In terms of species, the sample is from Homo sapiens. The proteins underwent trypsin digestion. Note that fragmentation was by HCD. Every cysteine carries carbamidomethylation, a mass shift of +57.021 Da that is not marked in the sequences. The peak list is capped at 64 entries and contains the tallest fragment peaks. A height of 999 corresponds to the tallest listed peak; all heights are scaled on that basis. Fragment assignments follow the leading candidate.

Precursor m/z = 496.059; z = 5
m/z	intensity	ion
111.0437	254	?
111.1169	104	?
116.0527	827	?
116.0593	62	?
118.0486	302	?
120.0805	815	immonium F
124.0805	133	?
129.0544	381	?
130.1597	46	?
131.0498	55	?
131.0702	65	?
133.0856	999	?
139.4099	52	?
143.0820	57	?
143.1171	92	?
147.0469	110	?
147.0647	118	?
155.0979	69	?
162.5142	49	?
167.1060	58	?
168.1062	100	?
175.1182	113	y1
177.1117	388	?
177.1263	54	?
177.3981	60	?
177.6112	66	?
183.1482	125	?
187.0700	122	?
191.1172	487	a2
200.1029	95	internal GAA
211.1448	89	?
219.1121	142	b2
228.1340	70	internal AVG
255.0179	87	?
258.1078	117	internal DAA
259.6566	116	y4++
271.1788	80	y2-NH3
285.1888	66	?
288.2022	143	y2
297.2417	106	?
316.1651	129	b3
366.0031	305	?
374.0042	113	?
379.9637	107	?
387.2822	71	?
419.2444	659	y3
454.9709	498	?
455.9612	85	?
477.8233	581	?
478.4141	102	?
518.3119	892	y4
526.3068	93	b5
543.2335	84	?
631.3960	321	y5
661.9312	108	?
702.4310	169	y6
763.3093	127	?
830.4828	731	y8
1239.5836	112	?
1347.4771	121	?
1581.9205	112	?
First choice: AFPLPMSFGQDVDAAVGAALVMLR
Probability correct: 90%
Other possibilities: none
Modifications: none; Formula: C112H178N28O31S2; Theoretical neutral mass: 2475.2654 Da; Explained intensity: 40%; Bond coverage: 10 of 23; Source protein: Sedoheptulokinase (SHPK, Q9UHJ6); Organism: Homo sapiens; Observed mass: 2475.259 Da; Stretches of unproven order: A1-F2, L4-P5, M6-V16, G17-A18